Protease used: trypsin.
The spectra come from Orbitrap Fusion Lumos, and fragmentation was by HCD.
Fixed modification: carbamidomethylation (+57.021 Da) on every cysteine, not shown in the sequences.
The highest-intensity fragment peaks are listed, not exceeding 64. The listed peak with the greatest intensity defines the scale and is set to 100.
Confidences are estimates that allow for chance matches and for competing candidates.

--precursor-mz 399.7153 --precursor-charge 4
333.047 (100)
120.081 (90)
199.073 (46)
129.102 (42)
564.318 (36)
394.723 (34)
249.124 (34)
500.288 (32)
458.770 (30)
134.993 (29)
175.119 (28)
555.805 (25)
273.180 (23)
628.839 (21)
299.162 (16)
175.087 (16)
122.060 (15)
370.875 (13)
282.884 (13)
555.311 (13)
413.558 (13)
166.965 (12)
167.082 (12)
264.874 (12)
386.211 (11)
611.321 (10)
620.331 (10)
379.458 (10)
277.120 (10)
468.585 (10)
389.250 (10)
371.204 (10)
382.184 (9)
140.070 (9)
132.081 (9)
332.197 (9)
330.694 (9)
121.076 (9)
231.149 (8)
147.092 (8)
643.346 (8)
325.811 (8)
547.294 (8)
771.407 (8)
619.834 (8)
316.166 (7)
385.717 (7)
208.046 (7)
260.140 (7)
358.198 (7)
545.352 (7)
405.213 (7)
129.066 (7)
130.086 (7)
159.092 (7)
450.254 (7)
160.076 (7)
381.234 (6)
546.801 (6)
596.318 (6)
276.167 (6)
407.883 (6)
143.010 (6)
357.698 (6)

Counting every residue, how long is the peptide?
The peptide is 12 residues long.

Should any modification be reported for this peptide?
Yes, the peptide bears oxidation on M5.

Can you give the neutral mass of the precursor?
With 1.00728 as the proton mass, (m/z − 1.00728) × 4 = 1594.832 Da.

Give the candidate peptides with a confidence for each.
KFEQM(+15.99)KQDRITR
Estimated probability: 0.99
Also possible: none found

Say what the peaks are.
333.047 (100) [unknown]
120.081 (90) [F immonium]
199.073 (46) [unknown]
129.102 (42) [unknown]
564.318 (36) [y9-CH4SO++]
394.723 (34) [y6++]
249.124 (34) [unknown]
500.288 (32) [unknown]
458.770 (30) [y7++]
134.993 (29) [unknown]
175.119 (28) [y1+]
555.805 (25) [unknown]
273.180 (23) [y4++]
628.839 (21) [unknown]
299.162 (16) [unknown]
175.087 (16) [unknown]
122.060 (15) [unknown]
370.875 (13) [unknown]
282.884 (13) [unknown]
555.311 (13) [unknown]
413.558 (13) [unknown]
166.965 (12) [unknown]
167.082 (12) [unknown]
264.874 (12) [unknown]
386.211 (11) [y6-NH3++]
611.321 (10) [unknown]
620.331 (10) [unknown]
379.458 (10) [unknown]
277.120 (10) [unknown]
468.585 (10) [unknown]
389.250 (10) [y3+]
371.204 (10) [unknown]
382.184 (9) [unknown]
140.070 (9) [unknown]
132.081 (9) [unknown]
332.197 (9) [unknown]
330.694 (9) [y5++]
121.076 (9) [unknown]
231.149 (8) [unknown]
147.092 (8) [unknown]
643.346 (8) [y5-NH3+]
325.811 (8) [unknown]
547.294 (8) [unknown]
771.407 (8) [y6-NH3+]
619.834 (8) [unknown]
316.166 (7) [unknown]
385.717 (7) [y6-H2O++]
208.046 (7) [unknown]
260.140 (7) [unknown]
358.198 (7) [unknown]
545.352 (7) [y4+]
405.213 (7) [b3+]
129.066 (7) [unknown]
130.086 (7) [unknown]
159.092 (7) [unknown]
450.254 (7) [y7-NH3++]
160.076 (7) [unknown]
381.234 (6) [unknown]
546.801 (6) [unknown]
596.318 (6) [y9++]
276.167 (6) [unknown]
407.883 (6) [unknown]
143.010 (6) [unknown]
357.698 (6) [unknown]

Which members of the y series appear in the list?
y1, y3, y4, y5, y6, y7 and y9.

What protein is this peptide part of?
Polyadenylate-binding protein 1 (PABPC1, P11940), residues 279 to 290.

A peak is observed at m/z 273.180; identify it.
The peak at m/z 273.180 is the ion y4++, which here means the last 4 residues (RITR), charge 2+.

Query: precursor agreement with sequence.
Referenced to the computed m/z of 399.7135, the error is +4.5 ppm.